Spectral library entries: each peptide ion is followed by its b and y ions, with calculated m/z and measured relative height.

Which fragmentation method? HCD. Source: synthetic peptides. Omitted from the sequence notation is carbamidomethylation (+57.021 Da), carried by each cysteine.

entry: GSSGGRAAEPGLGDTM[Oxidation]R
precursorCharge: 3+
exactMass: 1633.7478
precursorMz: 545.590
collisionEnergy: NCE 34
mzs: [145.061, 175.119, 212.105, 269.618, 298.129, 322.154, 322.659, 354.671, 383.182, 387.180, 423.202, 431.708, 435.707, 464.218, 502.237, 520.760, 538.229, 549.270, 573.274, 595.250, 645.317, 673.828, 702.338, 708.334, 745.854, 765.356, 773.354, 862.409, 870.406, 927.428, 991.451, 1040.512]
intensities: [99, 71, 17, 6, 10, 22, 7, 44, 17, 9, 270, 605, 27, 93, 50, 62, 147, 14, 27, 993, 51, 48, 206, 196, 234, 453, 999, 225, 25, 552, 10, 14]
label: ["b2+", "y1+", "y3++", "y4++", "y5++", "y2+", "b8++", "y6++", "y7++", "b9++", "y3+", "y8++", "b10++", "b11++", "b6+", "b12++", "y4+", "b13++", "b7+", "y5+", "y12++", "y13++", "y14++", "y6+", "y15++", "y7+", "b9+", "y8+", "b10+", "b11+", "y9+", "b12+"]

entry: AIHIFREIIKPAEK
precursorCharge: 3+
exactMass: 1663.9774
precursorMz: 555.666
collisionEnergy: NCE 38
mzs: [147.113, 185.128, 276.155, 322.187, 347.193, 434.245, 435.271, 444.245, 490.787, 547.329, 572.340, 615.864, 659.903, 672.406, 685.424, 740.935, 867.484, 927.551, 980.568, 1093.652, 1221.747, 1230.720]
intensities: [804, 141, 276, 540, 156, 103, 68, 999, 30, 38, 185, 521, 31, 827, 73, 646, 73, 92, 50, 48, 61, 47]
label: ["y1+", "b2+", "y2+", "b3+", "y3+", "b7++", "b4+", "y4+", "b8++", "b9++", "y5+", "y10++", "b11++", "y11++", "y6+", "y12++", "b7+", "y8+", "b8+", "b9+", "b10+", "y10+"]

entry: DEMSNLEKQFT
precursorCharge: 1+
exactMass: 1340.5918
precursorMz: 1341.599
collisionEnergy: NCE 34
mzs: [120.066, 245.077, 267.134, 376.117, 395.193, 463.149, 523.287, 577.192, 652.330, 690.276, 765.414, 819.319, 879.457, 947.414, 966.489, 1075.472, 1097.530, 1222.541, 1226.572]
intensities: [67, 895, 35, 649, 130, 297, 973, 336, 261, 999, 88, 216, 40, 85, 44, 652, 31, 205, 14]
label: ["y1+", "b2+", "y2+", "b3+", "y3+", "b4+", "y4+", "b5+", "y5+", "b6+", "y6+", "b7+", "y7+", "b8+", "y8+", "b9+", "y9+", "b10+", "y10+"]

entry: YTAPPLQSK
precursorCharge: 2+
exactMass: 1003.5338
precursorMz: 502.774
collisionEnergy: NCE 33
mzs: [147.113, 234.145, 265.118, 286.674, 335.200, 362.203, 370.719, 475.287, 572.340, 669.393, 740.430, 841.478]
intensities: [32, 45, 117, 32, 331, 81, 13, 38, 446, 999, 318, 72]
label: ["y1+", "y2+", "b2+", "y5++", "y6++", "y3+", "y7++", "y4+", "y5+", "y6+", "y7+", "y8+"]

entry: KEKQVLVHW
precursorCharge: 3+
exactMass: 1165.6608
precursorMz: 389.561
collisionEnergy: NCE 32
mzs: [193.624, 205.097, 258.145, 277.658, 342.156, 386.240, 441.224, 514.298, 554.309, 653.377, 726.451]
intensities: [38, 333, 136, 31, 999, 91, 248, 56, 196, 112, 41]
label: ["b3++", "y1+", "b2+", "y4++", "y2+", "b3+", "y3+", "b4+", "y4+", "y5+", "b6+"]

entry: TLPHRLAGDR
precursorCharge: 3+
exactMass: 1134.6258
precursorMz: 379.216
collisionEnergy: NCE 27
mzs: [175.119, 215.139, 344.198, 347.167, 412.728, 418.204, 461.254, 517.796, 531.289, 824.449]
intensities: [86, 69, 29, 6, 160, 12, 999, 13, 21, 7]
label: ["y1+", "b2+", "y6++", "y3+", "y7++", "y4+", "y8++", "y9++", "y5+", "y7+"]

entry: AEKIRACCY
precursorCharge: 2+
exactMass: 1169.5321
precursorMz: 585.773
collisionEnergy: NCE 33
mzs: [182.081, 201.087, 329.182, 342.112, 415.221, 442.266, 485.733, 495.236, 502.142, 550.255, 598.367, 669.404, 729.281, 829.435, 842.365, 970.460, 989.466, 1099.502]
intensities: [149, 243, 40, 309, 62, 109, 541, 124, 63, 120, 139, 115, 564, 152, 999, 841, 51, 52]
label: ["y1+", "b2+", "b3+", "y2+", "b7++", "b4+", "y7++", "b8++", "y3+", "y8++", "b5+", "b6+", "y5+", "b7+", "y6+", "y7+", "b8+", "y8+"]

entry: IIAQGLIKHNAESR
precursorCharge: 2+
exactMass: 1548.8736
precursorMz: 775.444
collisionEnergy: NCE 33
mzs: [175.119, 227.175, 262.151, 298.213, 421.217, 462.231, 483.293, 562.812, 576.274, 596.377, 626.841, 662.360, 709.461, 713.333, 718.902, 841.427, 954.512, 1067.596, 1124.617, 1252.676, 1288.737, 1323.713]
intensities: [222, 426, 413, 157, 48, 90, 270, 293, 235, 163, 132, 999, 67, 861, 243, 678, 562, 110, 598, 184, 108, 473]
label: ["y1+", "b2+", "y2+", "b3+", "y7++", "y4+", "b5+", "y10++", "y5+", "b6+", "y11++", "y12++", "b7+", "y6+", "y13++", "y7+", "y8+", "y9+", "y10+", "y11+", "b12+", "y12+"]